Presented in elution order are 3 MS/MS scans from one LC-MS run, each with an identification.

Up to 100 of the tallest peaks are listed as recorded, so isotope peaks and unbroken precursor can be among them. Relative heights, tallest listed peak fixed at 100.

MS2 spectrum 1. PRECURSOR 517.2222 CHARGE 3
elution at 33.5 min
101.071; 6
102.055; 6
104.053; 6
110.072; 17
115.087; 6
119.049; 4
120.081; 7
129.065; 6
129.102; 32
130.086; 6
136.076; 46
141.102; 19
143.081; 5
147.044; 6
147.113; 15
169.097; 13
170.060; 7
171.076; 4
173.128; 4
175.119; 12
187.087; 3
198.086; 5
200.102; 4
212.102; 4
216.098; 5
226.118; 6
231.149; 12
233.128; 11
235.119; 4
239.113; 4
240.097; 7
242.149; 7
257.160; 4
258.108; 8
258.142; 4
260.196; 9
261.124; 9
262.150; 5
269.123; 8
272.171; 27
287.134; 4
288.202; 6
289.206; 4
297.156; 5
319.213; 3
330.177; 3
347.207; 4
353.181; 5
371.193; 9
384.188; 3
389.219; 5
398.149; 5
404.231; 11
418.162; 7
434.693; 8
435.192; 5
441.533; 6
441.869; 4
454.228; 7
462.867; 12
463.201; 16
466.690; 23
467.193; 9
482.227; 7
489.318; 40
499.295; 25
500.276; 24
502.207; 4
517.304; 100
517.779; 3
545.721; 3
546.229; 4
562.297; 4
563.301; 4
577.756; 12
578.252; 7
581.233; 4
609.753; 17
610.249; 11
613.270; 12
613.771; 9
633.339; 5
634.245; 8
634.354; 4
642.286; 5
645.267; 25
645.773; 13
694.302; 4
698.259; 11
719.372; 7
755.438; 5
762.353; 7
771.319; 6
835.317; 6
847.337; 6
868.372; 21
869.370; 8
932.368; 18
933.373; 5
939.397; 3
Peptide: YPAGASAPHC[+57.0215]EM[+15.9949]SR (confident, 99%)
Elemental formula: C63H96N20O22S2
Protein: Tapasin (Tapbp, Q9R233)
Residues: 85-98
Order not shown by the fragments: G4-A5, C10-M12
Peak labels: {"175.119": "y1+", "262.150": "y2+", "698.259": "y5+", "835.317": "y6+", "418.162": "y6++", "932.368": "y7+", "466.690": "y7++", "502.207": "y8++", "545.721": "y9++", "609.753": "y11++", "645.267": "y12++", "462.867": "y13+++", "261.124": "b2+", "771.319": "y6-CH4SO+", "868.372": "y7-CH4SO+", "577.756": "y11-CH4SO++", "613.270": "y12-CH4SO++", "233.128": "a2+", "198.086": "internal-GAS-H2O", "200.102": "internal-AGA", "216.098": "internal-GAS", "226.118": "internal-PAG", "287.134": "internal-AGAS", "297.156": "internal-PAGA", "384.188": "internal-PAGAS", "102.055": "immonium E", "104.053": "immonium M", "110.072": "immonium H", "136.076": "immonium Y", "463.201": "y13+++ M+1", "467.193": "y7++ M+1", "613.771": "y12-CH4SO++ M+1", "645.773": "y12++ M+1", "869.370": "y7-CH4SO+ M+1", "933.373": "y7+ M+1"}

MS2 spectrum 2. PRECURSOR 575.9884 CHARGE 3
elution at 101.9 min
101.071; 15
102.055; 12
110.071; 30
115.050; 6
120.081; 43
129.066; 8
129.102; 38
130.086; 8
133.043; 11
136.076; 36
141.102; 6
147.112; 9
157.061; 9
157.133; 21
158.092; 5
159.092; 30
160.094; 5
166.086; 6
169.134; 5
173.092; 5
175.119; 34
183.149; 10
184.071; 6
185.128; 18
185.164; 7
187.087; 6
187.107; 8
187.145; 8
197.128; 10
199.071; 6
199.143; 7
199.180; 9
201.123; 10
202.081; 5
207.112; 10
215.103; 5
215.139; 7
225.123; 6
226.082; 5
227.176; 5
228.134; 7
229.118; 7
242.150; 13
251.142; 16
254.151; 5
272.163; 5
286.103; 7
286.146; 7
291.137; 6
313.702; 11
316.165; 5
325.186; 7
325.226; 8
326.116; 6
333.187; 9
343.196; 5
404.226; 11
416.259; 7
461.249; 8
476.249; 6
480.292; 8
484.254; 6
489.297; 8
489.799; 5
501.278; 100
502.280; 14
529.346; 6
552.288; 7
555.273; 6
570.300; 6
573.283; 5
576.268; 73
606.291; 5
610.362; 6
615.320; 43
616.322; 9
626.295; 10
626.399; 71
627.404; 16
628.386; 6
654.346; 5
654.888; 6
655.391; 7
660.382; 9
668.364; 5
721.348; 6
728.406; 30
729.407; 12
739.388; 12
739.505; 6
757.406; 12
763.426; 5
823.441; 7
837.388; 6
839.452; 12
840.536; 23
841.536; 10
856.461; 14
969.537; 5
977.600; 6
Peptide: LATGITAELQLNPASAR (confident, 98%)
Elemental formula: C74H128N22O25
Protein: Sucrase-isomaltase, intestinal (Sis, F8VQM5)
Residues: 982-998
Order not shown by the fragments: L1-A2, T3-G4, I5-E8, S15-A16
Peak labels: {"175.119": "y1+", "333.187": "y3+", "404.226": "y4+", "501.278": "y5+", "251.142": "y5++", "615.320": "y6+", "728.406": "y7+", "856.461": "y8+", "969.537": "y9+", "185.128": "b2+", "343.196": "b4+", "757.406": "b8+", "158.092": "y1-NH3+", "316.165": "y3-NH3+", "484.254": "y5-NH3+", "325.186": "b4-H2O+", "610.362": "b7-H2O+", "739.388": "b8-H2O+", "157.133": "a2+", "101.071": "immonium Q", "102.055": "immonium E", "502.280": "y5+ M+1", "616.322": "y6+ M+1", "729.407": "y7+ M+1"}

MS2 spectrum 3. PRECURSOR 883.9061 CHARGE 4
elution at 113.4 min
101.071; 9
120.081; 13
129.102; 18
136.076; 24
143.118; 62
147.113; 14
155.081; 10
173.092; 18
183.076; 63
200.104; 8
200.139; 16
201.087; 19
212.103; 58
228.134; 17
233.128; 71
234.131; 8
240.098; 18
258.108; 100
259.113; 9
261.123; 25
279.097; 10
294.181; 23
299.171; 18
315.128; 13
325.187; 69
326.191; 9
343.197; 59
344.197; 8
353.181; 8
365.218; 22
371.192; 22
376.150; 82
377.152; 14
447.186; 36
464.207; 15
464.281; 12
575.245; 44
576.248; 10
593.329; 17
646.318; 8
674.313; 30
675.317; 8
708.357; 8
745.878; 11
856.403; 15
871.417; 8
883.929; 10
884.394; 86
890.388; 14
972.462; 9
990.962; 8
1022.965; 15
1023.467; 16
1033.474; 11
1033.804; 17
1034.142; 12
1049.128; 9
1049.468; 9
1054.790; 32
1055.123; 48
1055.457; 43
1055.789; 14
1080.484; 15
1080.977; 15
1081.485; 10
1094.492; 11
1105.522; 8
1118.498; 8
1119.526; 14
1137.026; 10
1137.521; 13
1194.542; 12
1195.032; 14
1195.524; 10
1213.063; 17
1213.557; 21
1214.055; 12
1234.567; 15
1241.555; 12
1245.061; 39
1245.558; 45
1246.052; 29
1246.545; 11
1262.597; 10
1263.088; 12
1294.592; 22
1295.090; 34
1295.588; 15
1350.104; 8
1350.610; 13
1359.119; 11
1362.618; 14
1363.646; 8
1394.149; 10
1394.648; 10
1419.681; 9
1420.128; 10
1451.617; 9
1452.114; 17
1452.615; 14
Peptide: EAGIPYDAQVTDIDYM[+15.9949]EDKKDFTYDEVAFK (confident, 99%)
Elemental formula: C158H230N34O56S
Protein: Sucrase-isomaltase, intestinal (Sis, F8VQM5)
Residues: 367-396
Order not shown by the fragments: E1-A2, P5-D7, A8-Q9, Y15-D18
Peak labels: {"147.113": "y1+", "294.181": "y2+", "365.218": "y3+", "464.281": "y4+", "593.329": "y5+", "708.357": "y6+", "871.417": "y7+", "972.462": "y8+", "1119.526": "y9+", "1234.567": "y10+", "745.878": "y12++", "1022.965": "y16++", "1080.484": "y17++", "1137.026": "y18++", "1194.542": "y19++", "1245.061": "y20++", "1294.592": "y21++", "1394.149": "y23++", "1054.790": "y26+++", "201.087": "b2+", "258.108": "b3+", "371.192": "b4+", "129.102": "y1-H2O+", "990.962": "y16-CH4SO++", "1213.063": "y20-CH4SO++", "1262.597": "y21-CH4SO++", "1350.104": "y22-NH3++", "183.076": "b2-H2O+", "240.098": "b3-H2O+", "353.181": "b4-H2O+", "173.092": "a2+", "343.197": "a4+", "299.171": "internal-AQV", "315.128": "internal-DAQ", "376.150": "internal-PYD", "447.186": "internal-PYDA", "575.245": "internal-PYDAQ", "674.313": "internal-PYDAQV", "101.071": "immonium Q", "120.081": "immonium F", "136.076": "immonium Y", "259.113": "b3+ M+1", "377.152": "internal-PYD M+1", "576.248": "internal-PYDAQ M+1", "675.317": "internal-PYDAQV M+1", "1023.467": "y16++ M+1", "1055.123": "y26+++ M+1", "1055.457": "y26+++ M+2", "1055.789": "y26+++ M+3", "1080.977": "y17++ M+1", "1081.485": "y17++ M+2", "1137.521": "y18++ M+1", "1213.557": "y20-CH4SO++ M+1", "1214.055": "y20-CH4SO++ M+2", "1245.558": "y20++ M+1", "1246.052": "y20++ M+2", "1246.545": "y20++ M+3", "1263.088": "y21-CH4SO++ M+1", "1295.090": "y21++ M+1", "1295.588": "y21++ M+2", "1350.610": "y22-NH3++ M+1", "1394.648": "y23++ M+1"}

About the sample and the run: The analysed material came from Mus musculus. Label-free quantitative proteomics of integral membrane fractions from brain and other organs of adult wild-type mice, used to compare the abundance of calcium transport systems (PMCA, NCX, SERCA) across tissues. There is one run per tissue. The sample: genotype: wild type; material: intestine; extract: integral membrane fraction (carbonate-extracted); time: adult. Enzyme: trypsin.